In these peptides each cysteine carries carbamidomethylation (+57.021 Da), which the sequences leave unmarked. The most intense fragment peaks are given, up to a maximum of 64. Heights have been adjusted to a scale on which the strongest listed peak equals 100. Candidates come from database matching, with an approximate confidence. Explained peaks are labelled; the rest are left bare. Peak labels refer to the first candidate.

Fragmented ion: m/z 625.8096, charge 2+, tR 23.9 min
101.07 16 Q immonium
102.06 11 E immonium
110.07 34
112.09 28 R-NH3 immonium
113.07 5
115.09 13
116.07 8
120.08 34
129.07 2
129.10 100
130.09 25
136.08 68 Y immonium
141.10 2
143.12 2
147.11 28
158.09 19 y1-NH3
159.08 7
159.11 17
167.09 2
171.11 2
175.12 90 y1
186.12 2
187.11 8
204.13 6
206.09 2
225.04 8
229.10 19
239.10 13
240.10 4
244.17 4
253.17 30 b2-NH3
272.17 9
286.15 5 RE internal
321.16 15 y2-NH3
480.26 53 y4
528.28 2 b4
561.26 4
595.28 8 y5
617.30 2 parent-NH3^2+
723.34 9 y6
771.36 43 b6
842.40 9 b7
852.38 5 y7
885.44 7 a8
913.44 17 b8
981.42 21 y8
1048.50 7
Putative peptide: LREEQDAAYR (0.99)
Precursor mass error: -0.4 ppm
Residues the ladder does not order: L1-R2

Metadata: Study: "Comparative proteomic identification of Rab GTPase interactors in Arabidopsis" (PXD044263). Sample: Arabidopsis thaliana. The sample: strain: Col-0; material: roots; treatment: naphthyl acetic acid; dose: 5 µM; time: 3 days after treatment (17 days growth); medium: 0.3x Murashige and Skoog, 1% sucrose, liquid; extract: anti-GFP co-immunoprecipitation of crosslinked microsomes. The sample was digested using trypsin. The data come from Q Exactive.